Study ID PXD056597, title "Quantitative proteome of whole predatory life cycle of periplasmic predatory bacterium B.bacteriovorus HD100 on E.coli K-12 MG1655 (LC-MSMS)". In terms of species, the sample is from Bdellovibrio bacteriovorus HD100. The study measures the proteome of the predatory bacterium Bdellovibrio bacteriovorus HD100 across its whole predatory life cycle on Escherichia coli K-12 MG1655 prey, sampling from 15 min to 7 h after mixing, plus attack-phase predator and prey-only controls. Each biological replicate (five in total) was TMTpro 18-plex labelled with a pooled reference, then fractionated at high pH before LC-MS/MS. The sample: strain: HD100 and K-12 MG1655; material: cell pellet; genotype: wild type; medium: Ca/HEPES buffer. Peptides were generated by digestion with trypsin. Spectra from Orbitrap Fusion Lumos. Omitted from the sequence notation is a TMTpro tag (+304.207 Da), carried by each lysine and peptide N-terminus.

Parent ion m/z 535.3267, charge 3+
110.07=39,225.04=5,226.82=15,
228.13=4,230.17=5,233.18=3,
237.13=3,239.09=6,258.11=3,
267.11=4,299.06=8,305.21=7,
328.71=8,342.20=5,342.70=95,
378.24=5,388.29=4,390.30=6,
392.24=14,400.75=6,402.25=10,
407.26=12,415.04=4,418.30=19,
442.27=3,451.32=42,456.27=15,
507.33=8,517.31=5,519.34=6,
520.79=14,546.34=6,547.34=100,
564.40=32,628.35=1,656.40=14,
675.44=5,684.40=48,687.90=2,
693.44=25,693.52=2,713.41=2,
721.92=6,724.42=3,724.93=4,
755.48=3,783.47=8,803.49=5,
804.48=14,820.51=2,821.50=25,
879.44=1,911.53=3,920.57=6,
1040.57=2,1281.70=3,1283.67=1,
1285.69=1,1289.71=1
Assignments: b2 = 547.34, b3++ = 342.70, b3 = 684.40, y1 = 451.32, imm(H) = 110.07, y2 = 564.40, y3 = 693.44, y4 = 821.50, b1 = 418.30, b5++ = 456.27, a3 = 656.40, y4-NH3 = 804.48, b4++ = 392.24, b6++ = 520.79, y4-H2O++ = 402.25, b4 = 783.47, cleaved tag = 305.21, a1 = 390.30, a2 = 519.34, y5 = 920.57, y3-H2O = 675.44, y4-H2O = 803.49, int. VQ = 228.13, int. EH = 267.11, int. HV = 237.13, int. QE = 258.11, a4 = 755.48, b5 = 911.53, b6 = 1040.57
Proposed peptide: IEHVQELK
Probability correct: 99%
Intensity explained: 81%
Cleavages seen: 7 of 7
From protein: Metallo-beta-lactamase superfamily protein (Bd3353, Q6MI25)
Location: 282-289
Taxon: Bdellovibrio bacteriovorus
Precursor neutral mass: 1602.958 Da
Order not fixed by the main ion series: none